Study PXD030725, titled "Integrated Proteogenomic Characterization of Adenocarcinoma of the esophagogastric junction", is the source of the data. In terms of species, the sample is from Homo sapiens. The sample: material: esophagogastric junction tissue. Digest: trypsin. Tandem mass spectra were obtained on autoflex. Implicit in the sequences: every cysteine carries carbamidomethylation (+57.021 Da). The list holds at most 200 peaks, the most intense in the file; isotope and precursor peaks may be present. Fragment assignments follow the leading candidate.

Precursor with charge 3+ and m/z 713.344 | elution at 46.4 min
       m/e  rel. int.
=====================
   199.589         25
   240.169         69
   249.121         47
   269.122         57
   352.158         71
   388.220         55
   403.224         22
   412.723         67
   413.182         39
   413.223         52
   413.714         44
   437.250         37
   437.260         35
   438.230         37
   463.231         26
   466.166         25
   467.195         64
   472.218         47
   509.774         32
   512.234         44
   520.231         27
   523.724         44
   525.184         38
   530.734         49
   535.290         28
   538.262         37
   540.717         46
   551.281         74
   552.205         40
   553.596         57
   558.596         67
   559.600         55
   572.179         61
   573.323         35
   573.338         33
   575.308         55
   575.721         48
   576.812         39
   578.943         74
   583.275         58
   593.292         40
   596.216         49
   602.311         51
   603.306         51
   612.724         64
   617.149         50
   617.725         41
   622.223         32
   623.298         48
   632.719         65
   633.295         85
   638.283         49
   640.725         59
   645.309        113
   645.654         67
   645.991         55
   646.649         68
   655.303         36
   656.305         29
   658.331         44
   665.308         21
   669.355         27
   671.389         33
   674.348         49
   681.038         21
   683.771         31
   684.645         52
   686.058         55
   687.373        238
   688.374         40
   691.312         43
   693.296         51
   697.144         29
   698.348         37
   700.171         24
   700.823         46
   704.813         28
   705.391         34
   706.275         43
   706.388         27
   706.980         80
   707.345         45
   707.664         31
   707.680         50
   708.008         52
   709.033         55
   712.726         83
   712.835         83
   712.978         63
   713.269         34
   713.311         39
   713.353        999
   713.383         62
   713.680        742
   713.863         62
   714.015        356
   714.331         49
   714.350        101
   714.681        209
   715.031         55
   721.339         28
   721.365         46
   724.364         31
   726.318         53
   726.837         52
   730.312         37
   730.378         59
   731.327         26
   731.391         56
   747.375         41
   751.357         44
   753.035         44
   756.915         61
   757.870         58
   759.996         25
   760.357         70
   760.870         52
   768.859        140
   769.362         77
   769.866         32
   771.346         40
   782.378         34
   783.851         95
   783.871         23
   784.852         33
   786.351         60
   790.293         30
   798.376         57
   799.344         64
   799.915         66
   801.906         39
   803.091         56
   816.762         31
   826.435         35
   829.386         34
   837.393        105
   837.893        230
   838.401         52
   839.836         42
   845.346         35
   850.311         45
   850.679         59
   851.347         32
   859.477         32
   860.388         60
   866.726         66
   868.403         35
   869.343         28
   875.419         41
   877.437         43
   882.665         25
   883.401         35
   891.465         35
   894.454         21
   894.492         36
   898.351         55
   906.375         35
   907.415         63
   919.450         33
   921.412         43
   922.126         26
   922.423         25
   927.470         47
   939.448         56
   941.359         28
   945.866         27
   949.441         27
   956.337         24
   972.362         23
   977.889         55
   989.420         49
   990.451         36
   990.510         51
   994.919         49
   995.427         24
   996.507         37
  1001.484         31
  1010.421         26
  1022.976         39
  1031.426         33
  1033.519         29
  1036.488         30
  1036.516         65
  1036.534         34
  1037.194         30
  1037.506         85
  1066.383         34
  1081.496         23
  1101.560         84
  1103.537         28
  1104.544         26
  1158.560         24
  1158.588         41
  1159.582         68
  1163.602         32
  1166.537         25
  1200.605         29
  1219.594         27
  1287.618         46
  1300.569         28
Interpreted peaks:
352.158 b3
403.224 y3
412.723 y7++
413.223 y7++ M+1
573.338 y5
575.308 y10++
602.311 b5
669.355 y6-H2O
687.373 y6
688.374 y6 M+1
707.345 prec-H2O+++
707.664 prec-NH3+++
707.680 prec-H2O+++ M+1
726.318 b12++
760.357 y13-NH3++
768.859 y13++
769.362 y13++ M+1
769.866 y13++ M+2
837.393 y14++
860.388 b7
868.403 b15++
939.448 y8
989.420 b8
1036.516 y9
Suggested sequence: FGFLHEEELPDHNVAVER
Probability correct: 90%
Competing matches: none
Elemental formula: C96H140N26O30; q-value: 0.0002; Species: Homo sapiens; Neutral mass: 2137.010 Da